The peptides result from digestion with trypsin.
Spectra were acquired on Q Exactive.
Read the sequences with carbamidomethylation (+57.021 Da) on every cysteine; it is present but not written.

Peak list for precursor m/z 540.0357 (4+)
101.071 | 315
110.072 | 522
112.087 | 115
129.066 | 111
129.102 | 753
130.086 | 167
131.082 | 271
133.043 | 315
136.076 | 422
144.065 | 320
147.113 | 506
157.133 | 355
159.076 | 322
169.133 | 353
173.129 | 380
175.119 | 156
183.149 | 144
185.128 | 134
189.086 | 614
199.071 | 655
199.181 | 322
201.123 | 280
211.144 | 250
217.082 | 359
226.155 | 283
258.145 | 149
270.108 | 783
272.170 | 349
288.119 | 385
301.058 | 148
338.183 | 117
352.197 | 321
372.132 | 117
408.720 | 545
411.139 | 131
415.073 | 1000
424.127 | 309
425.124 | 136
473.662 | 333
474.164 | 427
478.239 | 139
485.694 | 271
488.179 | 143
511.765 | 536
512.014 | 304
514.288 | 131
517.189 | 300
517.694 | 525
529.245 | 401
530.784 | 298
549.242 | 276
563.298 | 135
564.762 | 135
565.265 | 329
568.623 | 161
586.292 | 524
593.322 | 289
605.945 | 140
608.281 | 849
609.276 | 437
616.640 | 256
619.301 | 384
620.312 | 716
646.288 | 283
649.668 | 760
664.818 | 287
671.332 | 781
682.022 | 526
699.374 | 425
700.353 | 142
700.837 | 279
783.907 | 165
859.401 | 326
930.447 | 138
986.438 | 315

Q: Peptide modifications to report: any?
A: Negative.

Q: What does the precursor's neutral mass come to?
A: 2156.114 Da, found by subtracting 1.00728 from the m/z and multiplying the difference by 4.

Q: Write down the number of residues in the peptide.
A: Its length is 21 residues.

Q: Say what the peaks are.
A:
y1 +K: 147.113
y5: 586.292
y6 +L: 699.374
y7 +C: 859.401
y8 +A: 930.447
y13(2+): 671.332
y15(2+) +PK: 783.907
y16(3+) +H: 568.623
y18(3+) +SG: 616.640
y19(3+) +V: 649.668
y20(3+) +P: 682.022
y20(4+): 511.765
b2 +LP: 211.144
y1-H2O: 129.102
y1-NH3: 130.086
y2-NH3: 258.145
a2: 183.149
int(PVSGH): 478.239
Q immonium: 101.071
H immonium: 110.072
C(cam) immonium: 133.043
y20(4+) M+1: 512.014

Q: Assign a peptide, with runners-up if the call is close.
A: LPVSGHPKPGAVSACLSSHQK [very high]